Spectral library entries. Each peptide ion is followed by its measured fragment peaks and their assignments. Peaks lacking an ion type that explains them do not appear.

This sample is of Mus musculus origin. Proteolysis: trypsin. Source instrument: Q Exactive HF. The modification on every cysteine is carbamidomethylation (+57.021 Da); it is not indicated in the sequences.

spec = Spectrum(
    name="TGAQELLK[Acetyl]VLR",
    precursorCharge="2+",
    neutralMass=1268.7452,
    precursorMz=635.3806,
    mzs=np.array([159.077,175.119,387.276,511.820,557.374,670.462,783.548,912.589]),
    intensities=np.array([58.5,44.9,31.1,21.0,72.6,100.0,77.1,58.9]),
    annotation=["b2","y1","y3","y8-H2O++","y4","y5","y6","y7"]
)
Match confidence: 99%

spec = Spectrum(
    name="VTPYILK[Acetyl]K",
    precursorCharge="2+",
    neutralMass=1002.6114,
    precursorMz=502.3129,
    mzs=np.array([70.066,72.082,74.061,84.081,86.097,126.091,129.102,130.087,136.075,147.113,173.129,201.124,233.128,261.123,277.156,284.195,299.209,317.218,374.206,397.281,402.256,430.302,487.290,543.387,657.393,706.449,803.501]),
    intensities=np.array([100.0,50.1,5.8,31.8,22.1,46.8,10.6,5.7,15.2,14.1,58.0,33.5,67.3,45.4,5.7,17.3,4.4,48.2,24.6,10.7,63.2,40.0,7.6,60.0,9.0,48.9,25.9]),
    annotation=["P immonium","V immonium","T immonium","K-NH3 immonium","L/I immonium","K(ac)-NH3 immonium","y1-H2O","y1-NH3","Y immonium","y1","a2","b2","internal PY-CO","internal PY","internal YI","internal LK[Acetyl]","y2-H2O","y2","internal PYI","internal ILK[Acetyl]","y6++","y3","internal PYIL","y4","internal PYILK[Acetyl]","y5","y6"]
)
Match confidence: 99%